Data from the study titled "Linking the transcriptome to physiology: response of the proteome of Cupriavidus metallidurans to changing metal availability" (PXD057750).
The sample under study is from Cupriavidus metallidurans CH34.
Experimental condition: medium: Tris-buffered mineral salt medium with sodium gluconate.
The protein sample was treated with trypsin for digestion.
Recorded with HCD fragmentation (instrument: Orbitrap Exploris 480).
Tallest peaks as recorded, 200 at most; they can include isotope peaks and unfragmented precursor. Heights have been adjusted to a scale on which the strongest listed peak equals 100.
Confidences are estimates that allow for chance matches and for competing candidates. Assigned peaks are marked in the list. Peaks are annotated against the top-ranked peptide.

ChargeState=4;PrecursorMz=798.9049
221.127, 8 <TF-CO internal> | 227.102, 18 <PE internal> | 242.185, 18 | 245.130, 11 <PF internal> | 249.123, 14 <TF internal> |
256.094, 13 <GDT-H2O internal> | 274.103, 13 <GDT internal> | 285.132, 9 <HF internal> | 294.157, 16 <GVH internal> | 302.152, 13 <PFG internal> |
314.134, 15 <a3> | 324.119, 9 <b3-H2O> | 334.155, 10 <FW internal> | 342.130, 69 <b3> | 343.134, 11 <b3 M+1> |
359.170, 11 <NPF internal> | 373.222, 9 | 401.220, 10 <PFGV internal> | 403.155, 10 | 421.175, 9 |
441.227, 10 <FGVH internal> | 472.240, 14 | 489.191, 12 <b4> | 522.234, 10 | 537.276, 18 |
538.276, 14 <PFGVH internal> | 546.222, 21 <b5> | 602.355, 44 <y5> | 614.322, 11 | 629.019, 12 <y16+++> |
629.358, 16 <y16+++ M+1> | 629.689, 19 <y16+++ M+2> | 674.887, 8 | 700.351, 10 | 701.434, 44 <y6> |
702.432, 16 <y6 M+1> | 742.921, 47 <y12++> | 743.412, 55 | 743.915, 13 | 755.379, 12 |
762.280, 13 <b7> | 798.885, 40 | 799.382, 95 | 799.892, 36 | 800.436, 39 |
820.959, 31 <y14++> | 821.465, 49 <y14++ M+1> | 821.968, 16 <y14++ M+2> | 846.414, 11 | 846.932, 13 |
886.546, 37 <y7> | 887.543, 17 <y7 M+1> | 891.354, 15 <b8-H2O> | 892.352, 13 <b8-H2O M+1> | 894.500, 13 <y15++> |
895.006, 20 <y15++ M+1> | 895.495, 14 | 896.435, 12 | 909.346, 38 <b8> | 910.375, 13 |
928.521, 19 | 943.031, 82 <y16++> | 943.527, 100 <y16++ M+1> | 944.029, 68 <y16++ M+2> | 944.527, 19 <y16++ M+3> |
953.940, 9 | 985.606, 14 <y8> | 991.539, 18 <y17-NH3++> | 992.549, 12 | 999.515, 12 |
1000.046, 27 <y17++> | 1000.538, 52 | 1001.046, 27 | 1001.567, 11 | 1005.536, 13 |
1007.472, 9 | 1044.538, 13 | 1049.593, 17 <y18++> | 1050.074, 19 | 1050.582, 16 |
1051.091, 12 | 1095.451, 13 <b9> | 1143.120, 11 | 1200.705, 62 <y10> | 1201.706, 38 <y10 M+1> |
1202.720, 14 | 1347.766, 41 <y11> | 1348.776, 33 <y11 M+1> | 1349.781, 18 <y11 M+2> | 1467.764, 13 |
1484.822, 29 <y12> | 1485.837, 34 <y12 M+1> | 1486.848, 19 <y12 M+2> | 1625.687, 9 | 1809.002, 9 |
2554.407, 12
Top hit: DPEFGDTFWVNPFGVHFSQVK(+57.02)VSNLIR
Estimated confidence: probable
Calculated mass: 3191.5829 Da; Matched intensity: 65%; Taxon: Cupriavidus metallidurans; Neutral mass: 3191.590 Da